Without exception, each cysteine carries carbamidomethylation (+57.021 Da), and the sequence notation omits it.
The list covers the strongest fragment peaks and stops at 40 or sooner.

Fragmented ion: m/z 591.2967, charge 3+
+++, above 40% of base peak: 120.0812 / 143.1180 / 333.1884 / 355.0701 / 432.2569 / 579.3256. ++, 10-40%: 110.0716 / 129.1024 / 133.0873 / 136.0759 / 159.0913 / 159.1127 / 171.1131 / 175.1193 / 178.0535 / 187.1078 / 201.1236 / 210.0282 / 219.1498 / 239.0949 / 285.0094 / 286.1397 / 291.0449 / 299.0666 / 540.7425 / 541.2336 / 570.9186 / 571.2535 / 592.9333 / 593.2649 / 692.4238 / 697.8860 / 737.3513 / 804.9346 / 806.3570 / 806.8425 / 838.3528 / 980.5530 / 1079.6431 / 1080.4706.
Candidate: WGHQVELDDLFVTGR (0.90)
Modifications: none
Molecular formula: C80H118N22O24
Theoretical neutral mass: 1770.8689 Da
Mass error: -0.4 ppm
Bond coverage: 5 of 14
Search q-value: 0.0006
Protein: U7 snRNA-associated Sm-like protein LSm10 (Lsm10, Q8QZX5)
Neutral mass: 1770.868 Da
Marked peaks: 579.3256 (y5); 432.2569 (y4); 120.0812 (Imm-F); 333.1884 (y3); 175.1193 (y1); 1080.4706 (b9); 159.0913 (Imm-W); 540.7425 (b9(2+)); 110.0716 (Imm-H)

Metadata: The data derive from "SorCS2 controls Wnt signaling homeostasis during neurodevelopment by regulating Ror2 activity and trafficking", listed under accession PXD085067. This sample is of Mus musculus origin. Experimental condition: extract: Ror2 immunoprecipitation; treatment: vehicle; method: nanoLC-MS/MS, Q Exactive, data-dependent HCD. Peptides were generated by digestion with trypsin.